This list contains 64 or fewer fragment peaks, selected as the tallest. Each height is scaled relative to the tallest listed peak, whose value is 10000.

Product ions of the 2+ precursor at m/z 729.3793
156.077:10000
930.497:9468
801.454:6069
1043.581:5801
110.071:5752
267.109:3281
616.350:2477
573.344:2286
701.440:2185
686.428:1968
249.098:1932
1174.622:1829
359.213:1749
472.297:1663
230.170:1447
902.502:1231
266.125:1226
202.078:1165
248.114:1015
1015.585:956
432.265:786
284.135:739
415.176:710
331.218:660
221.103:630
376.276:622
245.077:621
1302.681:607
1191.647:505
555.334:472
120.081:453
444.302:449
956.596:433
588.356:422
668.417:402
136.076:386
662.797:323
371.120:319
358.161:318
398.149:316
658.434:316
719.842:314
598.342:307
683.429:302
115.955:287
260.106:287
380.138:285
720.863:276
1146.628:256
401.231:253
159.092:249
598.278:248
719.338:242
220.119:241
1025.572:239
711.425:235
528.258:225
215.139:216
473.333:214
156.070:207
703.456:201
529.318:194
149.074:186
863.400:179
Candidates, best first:
#1 [+229.1629]-EITIDELMQH | 99%
Modified residues: a TMT 6/10/11-plex tag on the N-terminus
Calculated monoisotopic mass: 1456.7435 Da
Mass error: +0.4 ppm
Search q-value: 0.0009
Peptide ends: one end was not made by the enzyme
Residues the ladder does not order: none
Labelled peaks:
imm H	110.071
y1	156.077
int(IT)	215.139
intact tag	230.170
int(DE)	245.077
int(MQ)	260.106
y2-H2O	266.125
y2-NH3	267.109
y2	284.135
a1	331.218
int(IDE)	358.161
b1	359.213
y3-NH3	398.149
y3	415.176
a2	444.302
b2	472.297
y4	528.258
b3-H2O	555.334
b3	573.344
a4	658.434
b4-H2O	668.417
b4	686.428
p-NH3^2	720.863
b5	801.454
a6	902.502
b6	930.497
a7	1015.585
b7-H2O	1025.572
b7	1043.581
a8	1146.628
b8	1174.622
b9	1302.681

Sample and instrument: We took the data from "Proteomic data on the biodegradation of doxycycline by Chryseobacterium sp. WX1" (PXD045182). The sample under study is from Chryseobacterium sp. P567. Experimental condition: strain: WX1; material: cells; time: 24 h; medium: doxycycline degradation medium. Proteins were digested with trypsin. Precursors were fragmented using HCD; instrument: Orbitrap Exploris 480.